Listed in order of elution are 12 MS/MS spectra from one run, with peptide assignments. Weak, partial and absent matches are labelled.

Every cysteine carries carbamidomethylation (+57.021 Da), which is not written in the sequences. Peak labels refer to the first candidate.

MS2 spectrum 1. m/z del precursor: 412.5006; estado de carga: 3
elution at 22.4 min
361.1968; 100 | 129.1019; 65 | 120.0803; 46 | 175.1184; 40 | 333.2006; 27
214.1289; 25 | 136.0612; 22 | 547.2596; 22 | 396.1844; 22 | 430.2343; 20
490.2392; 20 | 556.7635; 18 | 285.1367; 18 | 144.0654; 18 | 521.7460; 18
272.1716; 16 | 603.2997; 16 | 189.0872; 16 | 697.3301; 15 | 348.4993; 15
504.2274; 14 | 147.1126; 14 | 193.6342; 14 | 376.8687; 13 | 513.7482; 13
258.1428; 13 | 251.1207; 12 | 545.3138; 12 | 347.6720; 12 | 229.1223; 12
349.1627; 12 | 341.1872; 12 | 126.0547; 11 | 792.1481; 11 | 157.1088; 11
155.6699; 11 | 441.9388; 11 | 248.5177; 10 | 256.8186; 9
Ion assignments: y1 (147.1126); b2 (214.1289); b3 (361.1968); b4 (490.2392); b5 (547.2596); y1-H2O (129.1019); y2-NH3 (258.1428); a3 (333.2006); imm F (120.0803)
Sequence: RGFEGSCS(ph)QK (fair, 65%); RGFEGS(ph)CSQK (speculative, 35%)

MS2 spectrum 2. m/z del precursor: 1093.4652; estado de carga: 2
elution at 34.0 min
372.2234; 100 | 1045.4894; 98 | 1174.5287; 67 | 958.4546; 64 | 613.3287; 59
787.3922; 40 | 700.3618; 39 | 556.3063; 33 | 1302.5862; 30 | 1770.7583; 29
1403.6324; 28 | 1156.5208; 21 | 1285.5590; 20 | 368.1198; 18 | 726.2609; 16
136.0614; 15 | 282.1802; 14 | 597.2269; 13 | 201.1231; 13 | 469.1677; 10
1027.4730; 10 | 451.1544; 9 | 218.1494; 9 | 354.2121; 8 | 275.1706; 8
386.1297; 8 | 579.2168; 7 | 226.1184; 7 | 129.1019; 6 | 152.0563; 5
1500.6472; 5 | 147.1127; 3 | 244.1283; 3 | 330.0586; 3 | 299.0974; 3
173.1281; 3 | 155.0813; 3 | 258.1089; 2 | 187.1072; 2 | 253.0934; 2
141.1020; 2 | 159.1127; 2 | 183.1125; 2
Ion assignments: y1 (147.1127); y2 (218.1494); y3 (275.1706); y4 (372.2234); y6 (556.3063); y7 (613.3287); y8 (700.3618); y9 (787.3922); y11 (958.4546); y12 (1045.4894); y13 (1174.5287); y14 (1302.5862); y15 (1403.6324); b2 (201.1231); y1-H2O (129.1019); y4-H2O (354.2121); y12-H2O (1027.4730); y13-H2O (1156.5208); y14-NH3 (1285.5590); y16-H2O (1500.6472); b2-H2O (183.1125); b3-H2O (282.1802); a2 (173.1281); internal GP (155.0813); internal SV-CO (159.1127); internal SV (187.1072); internal PGA (226.1184); internal QE (258.1089)
Sequence: LSVS(ph)SNDTQESGNSSGPSPGAK (tentative, 55%); LSVSS(ph)NDTQESGNSSGPSPGAK (speculative, 35%); LS(ph)VSSNDTQESGNSSGPSPGAK (speculative, 10%)

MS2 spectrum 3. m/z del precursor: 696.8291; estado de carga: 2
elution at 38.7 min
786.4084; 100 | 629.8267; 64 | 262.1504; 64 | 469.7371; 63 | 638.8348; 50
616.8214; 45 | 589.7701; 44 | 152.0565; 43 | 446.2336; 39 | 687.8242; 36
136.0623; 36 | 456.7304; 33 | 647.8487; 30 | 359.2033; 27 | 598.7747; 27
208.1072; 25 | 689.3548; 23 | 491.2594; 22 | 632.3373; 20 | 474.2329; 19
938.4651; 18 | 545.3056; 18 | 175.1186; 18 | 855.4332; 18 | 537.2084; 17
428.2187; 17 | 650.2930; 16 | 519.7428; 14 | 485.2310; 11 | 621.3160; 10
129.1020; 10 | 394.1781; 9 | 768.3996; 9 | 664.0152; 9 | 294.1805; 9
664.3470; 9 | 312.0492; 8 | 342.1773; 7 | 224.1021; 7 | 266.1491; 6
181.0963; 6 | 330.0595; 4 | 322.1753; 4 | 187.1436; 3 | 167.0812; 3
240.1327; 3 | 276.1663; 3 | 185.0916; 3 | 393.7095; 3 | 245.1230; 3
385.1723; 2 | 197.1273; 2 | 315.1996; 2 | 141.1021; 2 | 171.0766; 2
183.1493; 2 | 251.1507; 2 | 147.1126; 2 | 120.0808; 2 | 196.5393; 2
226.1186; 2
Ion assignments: y1 (175.1186); y2 (262.1504); y3 (359.2033); y4 (446.2336); y5 (545.3056); y6 (632.3373); y7 (689.3548); y8 (786.4084); y8 2+ (393.7095); b2 (226.1186); y2-NH3 (245.1230); y3-NH3 (342.1773); y4-H2O (428.2187); y8-H2O (768.3996); y9-H3PO4 (855.4332); b2-H2O (208.1072); b3-NH3 (322.1753); precursor-H3PO4 2+ (647.8487); precursor-H2O 2+ (687.8242); internal SP-H2O (167.0812); internal SP (185.0916)
Sequence: QPLTS(ph)PGSVSPSR (firm, 98%)
Precursor mass error: -0.7 ppm

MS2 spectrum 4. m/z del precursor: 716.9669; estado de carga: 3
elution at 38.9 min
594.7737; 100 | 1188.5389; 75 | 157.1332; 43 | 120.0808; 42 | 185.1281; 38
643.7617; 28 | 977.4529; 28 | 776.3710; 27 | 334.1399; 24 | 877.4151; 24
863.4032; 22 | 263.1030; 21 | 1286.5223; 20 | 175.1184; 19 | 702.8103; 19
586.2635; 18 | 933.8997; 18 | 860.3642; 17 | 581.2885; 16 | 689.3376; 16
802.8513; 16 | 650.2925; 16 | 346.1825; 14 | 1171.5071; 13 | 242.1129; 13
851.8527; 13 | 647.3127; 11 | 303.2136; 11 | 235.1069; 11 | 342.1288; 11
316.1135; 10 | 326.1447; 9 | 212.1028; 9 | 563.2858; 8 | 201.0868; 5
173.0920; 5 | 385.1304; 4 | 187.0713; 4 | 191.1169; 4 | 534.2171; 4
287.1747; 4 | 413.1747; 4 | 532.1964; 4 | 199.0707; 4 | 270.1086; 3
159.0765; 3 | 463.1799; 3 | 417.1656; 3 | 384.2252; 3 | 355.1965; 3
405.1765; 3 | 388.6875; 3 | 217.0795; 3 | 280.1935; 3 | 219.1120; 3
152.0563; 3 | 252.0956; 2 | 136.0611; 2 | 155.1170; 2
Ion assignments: y1 (175.1184); y2 (303.2136); y4 (563.2858); y11 (1286.5223); y11 2+ (643.7617); y15 2+ (851.8527); b2 (185.1281); b6 (647.3127); b11 (1188.5389); y6-H3PO4 (689.3376); y7-H3PO4 (776.3710); y7-H3PO4 2+ (388.6875); y8-H3PO4 (863.4032); y9-H3PO4 (977.4529); y11-H3PO4 2+ (594.7737); y13-H3PO4 2+ (702.8103); y15-H3PO4 2+ (802.8513); y16-H3PO4 2+ (860.3642); y17-H3PO4 2+ (933.8997); b11-NH3 (1171.5071); a2 (157.1332); internal DA-CO (159.0765); internal AE-CO (173.0920); internal DA (187.0713); internal AF-CO (191.1169); internal ES-H2O (199.0707); internal AE (201.0868); internal PN (212.1028); internal ES (217.0795); internal AF (219.1120); internal FD-CO (235.1069); internal FD (263.1030); internal DAE (316.1135); internal PNN (326.1447); internal AFD (334.1399); internal AFDA (405.1765); internal PNNS (413.1747); internal FDAE (463.1799); imm F (120.0808)
Sequence: IAFDAESEPNNSSGS(ph)MEKR (good, 90%); IAFDAESEPNNSS(ph)GSMEKR (speculative, 10%)
Precursor mass error: -2.0 ppm

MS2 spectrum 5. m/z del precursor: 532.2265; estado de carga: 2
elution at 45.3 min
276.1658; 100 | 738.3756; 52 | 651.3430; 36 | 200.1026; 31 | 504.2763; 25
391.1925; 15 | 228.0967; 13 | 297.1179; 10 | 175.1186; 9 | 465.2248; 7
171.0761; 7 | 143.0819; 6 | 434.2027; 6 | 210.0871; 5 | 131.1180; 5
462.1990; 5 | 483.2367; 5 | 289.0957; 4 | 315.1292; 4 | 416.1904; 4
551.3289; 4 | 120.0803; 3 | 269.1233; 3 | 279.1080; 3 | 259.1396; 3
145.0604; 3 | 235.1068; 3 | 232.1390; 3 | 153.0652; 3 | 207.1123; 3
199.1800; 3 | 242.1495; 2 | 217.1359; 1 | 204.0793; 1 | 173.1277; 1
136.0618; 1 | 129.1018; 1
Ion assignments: y1 (175.1186); y2 (276.1658); y3 (391.1925); y4 (504.2763); y5 (651.3430); y6 (738.3756); b2 (145.0604); y2-NH3 (259.1396); b3-H3PO4 (228.0967); b4-H3PO4 (315.1292); b5-H3PO4 (462.1990); precursor-H3PO4 2+ (483.2367); internal SF-CO (207.1123); internal SF (235.1068); imm F (120.0803)
Sequence: GST(ph)SFLDTR (tentative, 55%); GS(ph)TSFLDTR (tentative, 40%)

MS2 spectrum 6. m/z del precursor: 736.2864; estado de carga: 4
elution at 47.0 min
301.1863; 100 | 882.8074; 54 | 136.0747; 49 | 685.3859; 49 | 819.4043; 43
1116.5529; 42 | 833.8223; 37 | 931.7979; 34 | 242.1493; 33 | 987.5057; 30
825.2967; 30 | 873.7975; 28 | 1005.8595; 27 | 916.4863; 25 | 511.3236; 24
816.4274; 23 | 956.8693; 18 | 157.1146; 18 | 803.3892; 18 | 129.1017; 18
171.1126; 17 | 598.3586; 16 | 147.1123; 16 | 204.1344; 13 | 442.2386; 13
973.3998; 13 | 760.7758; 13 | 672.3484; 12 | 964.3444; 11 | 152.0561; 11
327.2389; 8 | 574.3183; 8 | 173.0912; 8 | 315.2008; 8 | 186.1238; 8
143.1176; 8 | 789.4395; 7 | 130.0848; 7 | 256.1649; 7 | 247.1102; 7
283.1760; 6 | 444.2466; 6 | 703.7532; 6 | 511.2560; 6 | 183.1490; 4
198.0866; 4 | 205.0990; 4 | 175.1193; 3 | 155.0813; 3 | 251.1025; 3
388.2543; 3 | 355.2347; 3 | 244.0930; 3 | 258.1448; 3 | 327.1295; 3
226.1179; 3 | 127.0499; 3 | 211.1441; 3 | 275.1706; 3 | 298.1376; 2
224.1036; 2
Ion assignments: y1 (147.1123); y2 (204.1344); y3 (301.1863); y5 (511.3236); y5 2+ (256.1649); y6 (598.3586); y7 (685.3859); y8 (816.4274); b4 (442.2386); b15 2+ (931.7979); y1-H2O (129.1017); y1-NH3 (130.0848); y2-H2O (186.1238); y3-H2O (283.1760); b5-H3PO4 (511.2560); b9-H3PO4 (973.3998); b12-H3PO4 2+ (703.7532); b13-H3PO4 2+ (760.7758); b14-H3PO4 2+ (825.2967); b15-H3PO4 2+ (882.8074); b16-H3PO4 2+ (964.3444); internal PG (155.0813); internal PL-CO (183.1490); internal PL (211.1441); internal EN (244.0930); imm Y (136.0747)
Sequence: GRLDS(ph)SEMDHS(ph)ENEDYTMSSPLPGK (tentative, 60%); GRLDSS(ph)EMDHS(ph)ENEDYTMSSPLPGK (speculative, 35%)

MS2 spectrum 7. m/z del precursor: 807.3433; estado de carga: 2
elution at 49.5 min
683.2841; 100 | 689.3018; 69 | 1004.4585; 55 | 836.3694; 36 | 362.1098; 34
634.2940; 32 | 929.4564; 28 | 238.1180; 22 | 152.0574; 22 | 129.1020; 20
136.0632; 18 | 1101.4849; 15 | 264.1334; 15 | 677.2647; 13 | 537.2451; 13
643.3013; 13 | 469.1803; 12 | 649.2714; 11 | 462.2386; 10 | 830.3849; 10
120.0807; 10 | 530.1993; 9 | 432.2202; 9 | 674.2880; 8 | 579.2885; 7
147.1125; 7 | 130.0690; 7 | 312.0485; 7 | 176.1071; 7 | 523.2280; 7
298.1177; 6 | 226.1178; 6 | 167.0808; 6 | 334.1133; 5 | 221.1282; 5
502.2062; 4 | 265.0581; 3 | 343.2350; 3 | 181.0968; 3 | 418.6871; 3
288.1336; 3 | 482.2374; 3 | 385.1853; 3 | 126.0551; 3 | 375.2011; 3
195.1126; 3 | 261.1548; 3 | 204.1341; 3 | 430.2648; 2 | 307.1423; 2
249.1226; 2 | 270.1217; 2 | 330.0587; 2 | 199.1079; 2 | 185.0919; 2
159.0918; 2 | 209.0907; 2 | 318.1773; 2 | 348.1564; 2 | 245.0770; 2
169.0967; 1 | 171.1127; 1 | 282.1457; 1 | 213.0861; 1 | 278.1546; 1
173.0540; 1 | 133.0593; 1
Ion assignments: y1 (147.1125); y2 (204.1341); y3 (261.1548); y4 (318.1773); y5 (375.2011); y6 (432.2202); y8 (689.3018); y9 (836.3694); y9 2+ (418.6871); y11 (1004.4585); y14 2+ (683.2841); b2 (249.1226); y1-H2O (129.1020); y12-H3PO4 2+ (537.2451); y14-H3PO4 2+ (634.2940); a2 (221.1282); internal PA (169.0967); internal TP-CO (171.1127); internal TP-H2O (181.0968); internal PP (195.1126); internal TP (199.1079); internal PS(ph) (265.0581); internal PPS(ph) (362.1098); internal PPS(ph)PA (530.1993); internal PPS(ph)PAF (677.2647); imm F (120.0807)
Sequence: FTPPS(ph)PAFPCGGGGGK (firm, 99%)
Precursor mass error: -1.5 ppm; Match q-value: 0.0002

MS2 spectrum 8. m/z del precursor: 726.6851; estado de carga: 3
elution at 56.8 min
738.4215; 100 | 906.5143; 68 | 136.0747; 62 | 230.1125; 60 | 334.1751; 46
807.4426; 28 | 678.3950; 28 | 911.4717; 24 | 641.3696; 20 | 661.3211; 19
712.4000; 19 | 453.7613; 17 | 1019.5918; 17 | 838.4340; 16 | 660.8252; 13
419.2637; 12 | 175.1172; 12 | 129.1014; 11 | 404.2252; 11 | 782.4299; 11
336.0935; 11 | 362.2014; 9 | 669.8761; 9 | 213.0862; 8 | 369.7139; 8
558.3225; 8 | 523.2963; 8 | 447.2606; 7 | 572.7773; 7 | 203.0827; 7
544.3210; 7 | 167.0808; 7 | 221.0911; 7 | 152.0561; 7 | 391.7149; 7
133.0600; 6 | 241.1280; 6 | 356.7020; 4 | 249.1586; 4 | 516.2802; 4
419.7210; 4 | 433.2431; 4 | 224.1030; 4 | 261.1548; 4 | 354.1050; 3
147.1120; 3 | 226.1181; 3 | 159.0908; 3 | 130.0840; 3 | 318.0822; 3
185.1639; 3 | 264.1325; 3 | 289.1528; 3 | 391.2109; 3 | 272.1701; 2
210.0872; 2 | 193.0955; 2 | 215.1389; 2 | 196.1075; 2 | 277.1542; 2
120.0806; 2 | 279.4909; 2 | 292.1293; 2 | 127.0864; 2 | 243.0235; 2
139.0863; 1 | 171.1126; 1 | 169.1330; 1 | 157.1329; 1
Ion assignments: y1 (147.1120); y2 (261.1548); y3 (362.2014); y5 (558.3225); y7 (712.4000); y7 2+ (356.7020); b6 (782.4299); b6 2+ (391.7149); b7 (911.4717); y1-H2O (129.1014); y1-NH3 (130.0840); y8-H3PO4 2+ (391.2109); y9-H3PO4 (838.4340); y9-H3PO4 2+ (419.7210); b2-NH3 (241.1280); imm W (159.0908)
Sequence: TRPWLQELSMGS(ph)PGPVTNK (firm, 98%)
Precursor mass error: -0.3 ppm

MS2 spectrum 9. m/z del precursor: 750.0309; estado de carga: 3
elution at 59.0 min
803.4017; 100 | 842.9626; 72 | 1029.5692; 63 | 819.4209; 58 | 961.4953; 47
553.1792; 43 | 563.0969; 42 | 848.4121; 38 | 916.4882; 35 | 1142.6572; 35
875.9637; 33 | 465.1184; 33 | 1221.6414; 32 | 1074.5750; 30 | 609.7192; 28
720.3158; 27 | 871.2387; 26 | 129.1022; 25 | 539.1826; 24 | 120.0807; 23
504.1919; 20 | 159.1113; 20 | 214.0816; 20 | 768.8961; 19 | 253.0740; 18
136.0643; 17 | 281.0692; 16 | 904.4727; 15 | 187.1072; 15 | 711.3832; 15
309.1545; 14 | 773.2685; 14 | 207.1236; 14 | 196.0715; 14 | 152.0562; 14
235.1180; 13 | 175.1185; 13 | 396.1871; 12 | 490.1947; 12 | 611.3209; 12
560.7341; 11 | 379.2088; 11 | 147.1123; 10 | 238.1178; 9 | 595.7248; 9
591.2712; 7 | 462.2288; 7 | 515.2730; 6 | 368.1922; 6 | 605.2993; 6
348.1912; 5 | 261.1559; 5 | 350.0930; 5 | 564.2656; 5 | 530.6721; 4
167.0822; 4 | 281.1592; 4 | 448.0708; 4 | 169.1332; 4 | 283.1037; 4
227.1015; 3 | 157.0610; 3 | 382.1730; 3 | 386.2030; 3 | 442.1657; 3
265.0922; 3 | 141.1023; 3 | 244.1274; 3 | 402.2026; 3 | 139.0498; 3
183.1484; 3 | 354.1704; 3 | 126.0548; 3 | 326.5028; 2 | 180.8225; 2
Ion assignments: y1 (147.1123); y2 (261.1559); y4 (462.2288); y5 (591.2712); y6 (720.3158); y7 (848.4121); y8 (961.4953); y9 (1074.5750); y10 (1221.6414); y10 2+ (611.3209); y12 2+ (711.3832); y13 2+ (768.8961); y14 2+ (819.4209); y15 2+ (875.9637); y16 2+ (904.4727); b2 (187.1072); y1-H2O (129.1022); y2-NH3 (244.1274); a2 (159.1113); internal SLF (348.1912); imm F (120.0807)
Sequence: VSS(ph)SGLTDSLFILKEENSNK (tentative, 55%); VSSS(ph)GLTDSLFILKEENSNK (speculative, 35%); VS(ph)SSGLTDSLFILKEENSNK (speculative, 5%)

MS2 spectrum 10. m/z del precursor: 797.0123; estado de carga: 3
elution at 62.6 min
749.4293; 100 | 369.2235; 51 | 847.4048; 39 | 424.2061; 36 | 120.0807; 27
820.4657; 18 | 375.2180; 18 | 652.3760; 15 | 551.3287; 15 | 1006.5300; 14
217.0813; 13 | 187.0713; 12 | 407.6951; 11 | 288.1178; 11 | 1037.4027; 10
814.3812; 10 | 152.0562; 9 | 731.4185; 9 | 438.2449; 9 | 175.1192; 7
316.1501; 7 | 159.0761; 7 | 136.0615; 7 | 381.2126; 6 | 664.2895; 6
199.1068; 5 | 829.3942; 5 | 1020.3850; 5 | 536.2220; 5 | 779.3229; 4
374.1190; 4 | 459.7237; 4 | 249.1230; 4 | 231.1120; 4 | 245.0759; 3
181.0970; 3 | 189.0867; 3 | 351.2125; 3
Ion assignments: y1 (175.1192); y3 (369.2235); y4 (536.2220); y7 (847.4048); y7 2+ (424.2061); y8 2+ (459.7237); b2 (217.0813); b3 (316.1501); b6 (664.2895); b7 (779.3229); b9 (1037.4027); y3-H2O (351.2125); y4-H3PO4 (438.2449); y5-H3PO4 (551.3287); y6-H3PO4 (652.3760); y7-H3PO4 (749.4293); y7-H2O (829.3942); y7-H3PO4 2+ (375.2180); y8-H3PO4 (820.4657); y10-H3PO4 (1006.5300); y15-H3PO4 2+ (814.3812); b9-NH3 (1020.3850); a2 (189.0867); internal TG (159.0761); internal PT-H2O (181.0970); internal GE (187.0713); internal PT (199.1068); internal FT-H2O (231.1120); internal DE (245.0759); internal FT (249.1230); internal TGE (288.1178); internal DEE (374.1190); imm F (120.0807)
Sequence: TDVSNFDEEFTGEAPTLS(ph)PPR (firm, 99%)
Precursor mass error: -0.3 ppm; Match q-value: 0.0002

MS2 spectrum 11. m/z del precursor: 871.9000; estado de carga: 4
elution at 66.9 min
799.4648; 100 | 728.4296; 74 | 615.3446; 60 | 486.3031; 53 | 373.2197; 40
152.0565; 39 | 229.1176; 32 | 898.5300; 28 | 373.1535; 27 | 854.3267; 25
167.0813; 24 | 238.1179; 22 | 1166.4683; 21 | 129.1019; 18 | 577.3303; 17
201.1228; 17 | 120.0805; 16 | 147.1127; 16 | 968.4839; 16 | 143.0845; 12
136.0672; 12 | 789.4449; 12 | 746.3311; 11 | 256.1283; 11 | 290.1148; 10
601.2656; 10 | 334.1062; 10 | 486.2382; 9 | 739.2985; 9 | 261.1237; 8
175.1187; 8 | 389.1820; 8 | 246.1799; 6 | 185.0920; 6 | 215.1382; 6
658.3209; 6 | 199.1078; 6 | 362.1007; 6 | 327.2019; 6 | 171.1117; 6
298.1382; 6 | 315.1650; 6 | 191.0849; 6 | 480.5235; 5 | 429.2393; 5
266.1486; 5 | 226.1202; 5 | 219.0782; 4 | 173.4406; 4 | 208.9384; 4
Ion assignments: y1 (175.1187); y3 (373.2197); y4 (486.3031); y5 (615.3446); y6 (728.4296); y7 (799.4648); y8 (898.5300); y11 2+ (577.3303); b7 (739.2985); b8 (854.3267); b20 2+ (1166.4683); internal PS-H2O (167.0813); internal AV (171.1117); internal PS (185.0920); internal PT (199.1078); internal ID-CO (201.1228); internal ID (229.1176); internal PSA-H2O (238.1179); internal PSA (256.1283); imm F (120.0805)
Sequence: SHDDGNIDLES(ph)DSFLKFDSEPSAVALELPTR (tentative, 40%); SHDDGNIDLESDS(ph)FLKFDSEPSAVALELPTR (speculative, 30%); SHDDGNIDLESDSFLKFDS(ph)EPSAVALELPTR (speculative, 15%)

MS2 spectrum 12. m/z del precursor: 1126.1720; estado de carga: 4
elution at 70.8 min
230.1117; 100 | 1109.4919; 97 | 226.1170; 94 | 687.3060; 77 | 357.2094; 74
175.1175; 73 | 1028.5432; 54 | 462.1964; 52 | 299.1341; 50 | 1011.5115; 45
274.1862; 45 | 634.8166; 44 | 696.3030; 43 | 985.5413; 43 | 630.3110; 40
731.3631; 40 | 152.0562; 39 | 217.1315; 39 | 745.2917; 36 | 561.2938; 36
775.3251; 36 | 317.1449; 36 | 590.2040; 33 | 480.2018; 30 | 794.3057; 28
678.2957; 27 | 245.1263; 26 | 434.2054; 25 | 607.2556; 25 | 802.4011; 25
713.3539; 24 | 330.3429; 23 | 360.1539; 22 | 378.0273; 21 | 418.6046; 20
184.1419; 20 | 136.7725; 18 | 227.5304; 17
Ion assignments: y1 (175.1175); y2 (274.1862); y5 (561.2938); y13 2+ (745.2917); b2 (230.1117); b3 (317.1449); b4 (480.2018); b6 (678.2957); y6-H3PO4 (630.3110); y7-H3PO4 (731.3631); y8-H3PO4 (802.4011); y13-H3PO4 2+ (696.3030); b3-H2O (299.1341); b4-H2O (462.1964); b7-H2O (775.3251); internal PF-CO (217.1315); internal PF (245.1263); internal PFD (360.1539); internal PFDDD (590.2040)
Sequence: TQSYPTDWSDDES(ph)NNPFSSTDANGDSNPFDDDATS(ph)GTEVR (speculative, 15%); TQSYPTDWSDDESNNPFS(ph)STDANGDSNPFDDDATS(ph)GTEVR (speculative, 15%); TQSYPTDWSDDESNNPFSS(ph)TDANGDSNPFDDDATS(ph)GTEVR (speculative, 15%); TQSYPTDWS(ph)DDESNNPFSSTDANGDSNPFDDDATS(ph)GTEVR (speculative, 15%)

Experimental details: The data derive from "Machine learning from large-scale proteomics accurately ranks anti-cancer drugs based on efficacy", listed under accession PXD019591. Source organism: Homo sapiens. Urea lysis, trypsin digestion, Oasis HLB desalting, TiO2 phosphopeptide enrichment; LC-MS/MS on Dionex UltiMate 3000 with Q Exactive Plus, 60 min gradient, data-dependent HCD acquisition. The enzyme used for digestion was trypsin. Mass spectrometer used: Q Exactive Plus.